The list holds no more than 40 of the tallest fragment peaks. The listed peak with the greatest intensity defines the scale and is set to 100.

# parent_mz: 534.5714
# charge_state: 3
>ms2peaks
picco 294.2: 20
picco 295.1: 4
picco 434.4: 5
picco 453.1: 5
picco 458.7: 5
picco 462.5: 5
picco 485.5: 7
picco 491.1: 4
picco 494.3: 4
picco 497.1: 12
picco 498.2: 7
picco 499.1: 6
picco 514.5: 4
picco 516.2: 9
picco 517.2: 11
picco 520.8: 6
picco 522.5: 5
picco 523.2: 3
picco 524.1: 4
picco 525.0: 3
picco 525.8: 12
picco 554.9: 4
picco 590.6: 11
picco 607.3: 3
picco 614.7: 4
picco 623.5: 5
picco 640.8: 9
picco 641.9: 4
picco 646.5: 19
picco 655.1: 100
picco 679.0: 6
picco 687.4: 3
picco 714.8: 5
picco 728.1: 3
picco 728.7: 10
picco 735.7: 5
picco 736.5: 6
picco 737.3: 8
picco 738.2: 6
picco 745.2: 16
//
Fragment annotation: 497.1 is y11+++; 517.2 is b8-NH3++ or b8-H2O++; 525.8 is b8++; 590.6 is b9++; 607.3 is b4; 623.5 is y10++; 655.1 is b10-H2O++; 745.2 is y11++
Suggested sequence: LY[Phospho]IHEQADEFTR
Match probability: 0.95
PTMs: phosphorylation on Y2; Formula: C68H101N18O25P; Calculated monoisotopic mass: 1600.6923 Da; Mass error: +0.1 ppm; Intensity explained: 46%; Cleavages seen: 5 of 11

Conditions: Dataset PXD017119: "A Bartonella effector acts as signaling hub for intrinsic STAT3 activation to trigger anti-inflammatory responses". The sample under study is from Mus musculus. The sample: strain: JAWS II; extract: TiO2 phosphopeptide enrichment. Analysis was carried out on LTQ Orbitrap Elite. Low-resolution MS/MS; allow 0.5 m/z on fragment masses.